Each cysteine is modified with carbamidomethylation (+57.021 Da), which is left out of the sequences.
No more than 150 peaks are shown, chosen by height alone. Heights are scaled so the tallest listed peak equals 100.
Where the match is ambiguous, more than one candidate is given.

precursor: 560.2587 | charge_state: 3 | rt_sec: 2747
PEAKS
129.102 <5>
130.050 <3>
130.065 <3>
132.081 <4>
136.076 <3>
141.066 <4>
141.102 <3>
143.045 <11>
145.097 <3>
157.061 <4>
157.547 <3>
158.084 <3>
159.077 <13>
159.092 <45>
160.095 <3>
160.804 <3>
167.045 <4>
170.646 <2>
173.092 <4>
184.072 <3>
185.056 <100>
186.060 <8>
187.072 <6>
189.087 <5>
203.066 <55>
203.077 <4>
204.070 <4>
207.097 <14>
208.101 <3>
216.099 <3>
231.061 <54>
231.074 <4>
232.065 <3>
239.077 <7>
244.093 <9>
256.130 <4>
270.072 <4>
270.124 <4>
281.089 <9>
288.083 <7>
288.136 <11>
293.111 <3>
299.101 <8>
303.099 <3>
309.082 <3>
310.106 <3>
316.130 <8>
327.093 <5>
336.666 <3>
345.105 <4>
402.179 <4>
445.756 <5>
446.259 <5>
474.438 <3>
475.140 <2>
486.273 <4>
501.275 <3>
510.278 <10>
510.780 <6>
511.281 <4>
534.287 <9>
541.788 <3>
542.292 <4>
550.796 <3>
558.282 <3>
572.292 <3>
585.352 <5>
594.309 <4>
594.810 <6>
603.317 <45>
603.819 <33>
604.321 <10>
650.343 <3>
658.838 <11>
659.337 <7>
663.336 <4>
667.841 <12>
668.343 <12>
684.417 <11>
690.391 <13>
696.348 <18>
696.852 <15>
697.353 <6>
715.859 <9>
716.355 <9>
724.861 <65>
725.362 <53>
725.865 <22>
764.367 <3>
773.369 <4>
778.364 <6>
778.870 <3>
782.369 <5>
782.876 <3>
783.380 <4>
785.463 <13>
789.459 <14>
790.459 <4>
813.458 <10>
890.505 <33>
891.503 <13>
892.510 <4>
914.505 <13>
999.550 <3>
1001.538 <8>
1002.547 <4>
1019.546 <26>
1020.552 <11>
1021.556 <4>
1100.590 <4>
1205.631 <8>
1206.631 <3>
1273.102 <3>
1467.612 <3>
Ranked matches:
1. DDGGEWETVRKGAATS, probability 0.99
Modified residues: none
Monoisotopic mass: 1677.7594 Da
Error: -3.1 ppm
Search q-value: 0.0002
Source protein: Eukaryotic translation initiation factor 3 subunit C (LOC113503061, A0A7E5WK01)
Location: 276-291
Organism: Trichoplusia ni
Neutral mass: 1677.754 Da
Residues whose order the peaks leave open: K11-A14, T15-S16
Fragment annotation: 724.861 (y14²⁺), 203.066 (a2), 231.061 (b2), 725.362 (y14²⁺ 13C), 159.092 (immonium W), 603.317 (y11²⁺), 603.819 (y11²⁺ 13C), 890.505 (y9), 1019.546 (y10), 725.865 (y14²⁺ 13C2), 696.348 (y13²⁺), 696.852 (y13²⁺ 13C), 789.459 (y8), 207.097 (y2), 159.077 (internal-GE-CO), 891.503 (y9 13C), 690.391 (y7), 667.841 (y12²⁺), 668.343 (y12²⁺ 13C), 1020.552 (y10 13C), 658.838 (y12-H2O²⁺), 288.136 (internal-EW-CO), 604.321 (y11²⁺ 13C2), 510.278 (y10²⁺), 716.355 (y14-H2O²⁺ 13C), 244.093 (internal-GGE), 534.287 (y6), 715.859 (y14-H2O²⁺), 316.130 (internal-EW), 1205.631 (y11), 1001.538 (y10-H2O), 659.337 (y12-H2O²⁺ 13C), 288.083 (b3), 510.780 (y10²⁺ 13C), 778.364 (b15-H2O²⁺), 697.353 (y13²⁺ 13C2), 594.810 (y11-NH3²⁺), 187.072 (internal-GE), 782.369 (y15²⁺), 189.087 (y2-H2O), 446.259 (y9²⁺ 13C), 445.756 (y9²⁺), 327.093 (b4-H2O), 783.380 (y15²⁺ 13C2), 1002.547 (y10-H2O 13C), 270.072 (b3-H2O), 204.070 (a2 13C), 511.281 (y10²⁺ 13C2), 892.510 (y9 13C2), 1021.556 (y10 13C2), 173.092 (internal-AT), 345.105 (b4), 594.309 (y11-H2O²⁺), 790.459 (y8 13C), 773.369 (y15-H2O²⁺), 778.870 (b15-H2O²⁺ 13C), 782.876 (y15²⁺ 13C), 160.095 (immonium W 13C), 1206.631 (y11 13C), 232.065 (b2 13C), 208.101 (y2 13C), 145.097 (internal-AT-CO), 501.275 (y10-H2O²⁺)

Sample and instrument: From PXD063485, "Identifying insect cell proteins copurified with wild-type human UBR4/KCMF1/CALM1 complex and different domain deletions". Taxon: Trichoplusia ni. Recorded for this sample: strain: High Five cells; material: purified recombinant human UBR4/KCMF1/CALM1 complex with copurified insect proteins; extract: HisTrap affinity and size-exclusion purification. Enzyme used for proteolysis: Asp-N. MS instrument: Orbitrap Exploris 480 | fragmentation: HCD.